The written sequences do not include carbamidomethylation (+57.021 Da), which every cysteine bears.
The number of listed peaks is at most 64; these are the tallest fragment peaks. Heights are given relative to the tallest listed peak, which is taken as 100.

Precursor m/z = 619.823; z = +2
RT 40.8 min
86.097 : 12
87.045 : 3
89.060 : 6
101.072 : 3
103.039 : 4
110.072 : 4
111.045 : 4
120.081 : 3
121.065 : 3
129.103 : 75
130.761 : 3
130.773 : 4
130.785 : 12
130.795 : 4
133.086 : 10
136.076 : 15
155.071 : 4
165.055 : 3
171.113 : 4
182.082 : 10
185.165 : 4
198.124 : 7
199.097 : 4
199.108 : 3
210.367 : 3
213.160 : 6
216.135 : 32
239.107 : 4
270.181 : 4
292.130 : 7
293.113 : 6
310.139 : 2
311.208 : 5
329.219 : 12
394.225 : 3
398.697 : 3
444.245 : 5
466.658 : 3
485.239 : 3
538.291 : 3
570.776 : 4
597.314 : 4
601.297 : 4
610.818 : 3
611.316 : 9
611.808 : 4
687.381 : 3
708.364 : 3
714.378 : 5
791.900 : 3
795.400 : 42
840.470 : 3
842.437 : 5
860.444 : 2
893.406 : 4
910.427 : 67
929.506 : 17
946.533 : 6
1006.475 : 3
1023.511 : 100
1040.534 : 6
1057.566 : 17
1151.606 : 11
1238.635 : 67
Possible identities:
* SKIDSRLEQY (prob. 0.99)
Formula: C53H87N15O19
Theoretical neutral mass: 1237.6303 Da
Explained intensity: 68%
Backbone bonds with an ion: 8 of 9
Protein: Caldesmon (CALD1, Q05682)
Order not shown by the fragments: L7-E8
Annotation:
immonium L/I: 86.097
immonium Q: 101.072
immonium Y: 136.076
y1: 182.082
b2-H2O: 198.124
b2-NH3: 199.108
b2: 216.135
y2-H2O: 292.130
y2-NH3: 293.113
y2: 310.139
b3-H2O: 311.208
b3: 329.219
b4: 444.245
parent-H2O²⁺: 610.818
parent-NH3²⁺: 611.316
b6: 687.381
y5: 708.364
y6: 795.400
y7-NH3: 893.406
y7: 910.427
b8: 929.506
y8-NH3: 1006.475
y8: 1023.511
b9-NH3: 1040.534
b9: 1057.566
y9: 1151.606
parent: 1238.635

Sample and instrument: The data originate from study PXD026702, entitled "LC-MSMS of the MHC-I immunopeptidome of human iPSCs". Derived from Homo sapiens. Undigested sample; no protease applied. Instrument: Q Exactive HF.